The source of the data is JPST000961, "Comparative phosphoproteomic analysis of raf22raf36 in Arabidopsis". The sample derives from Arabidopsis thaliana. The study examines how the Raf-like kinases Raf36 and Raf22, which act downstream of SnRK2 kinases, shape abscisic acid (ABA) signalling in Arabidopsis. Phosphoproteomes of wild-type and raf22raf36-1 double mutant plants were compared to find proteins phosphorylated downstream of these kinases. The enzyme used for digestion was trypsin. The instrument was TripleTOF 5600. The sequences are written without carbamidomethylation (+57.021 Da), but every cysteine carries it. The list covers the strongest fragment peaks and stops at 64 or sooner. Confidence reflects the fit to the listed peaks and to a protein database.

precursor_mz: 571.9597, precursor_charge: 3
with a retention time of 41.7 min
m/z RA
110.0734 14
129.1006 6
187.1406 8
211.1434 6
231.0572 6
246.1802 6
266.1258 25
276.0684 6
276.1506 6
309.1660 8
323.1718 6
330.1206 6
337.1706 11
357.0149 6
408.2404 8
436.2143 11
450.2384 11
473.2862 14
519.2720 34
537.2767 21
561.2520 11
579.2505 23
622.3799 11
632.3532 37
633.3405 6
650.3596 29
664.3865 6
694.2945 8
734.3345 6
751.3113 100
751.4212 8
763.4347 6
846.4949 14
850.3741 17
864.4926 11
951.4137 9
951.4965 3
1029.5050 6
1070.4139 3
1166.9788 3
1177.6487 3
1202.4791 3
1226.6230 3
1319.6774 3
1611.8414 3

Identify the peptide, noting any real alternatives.
AGHAVTILTVGDESSEK (99%)

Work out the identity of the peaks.
y7	751.3113
b7-18	632.3532
b6-18	519.2720
b7	650.3596
b3	266.1258
y5	579.2505
b6	537.2767
y8	850.3741
b9-18	846.4949
imm(H)	110.0734
b10-18^2	473.2862
y5-18	561.2520
b9	864.4926
y9	951.4137
y6	694.2945
y1-18	129.1006
y2	276.1506
b8	763.4347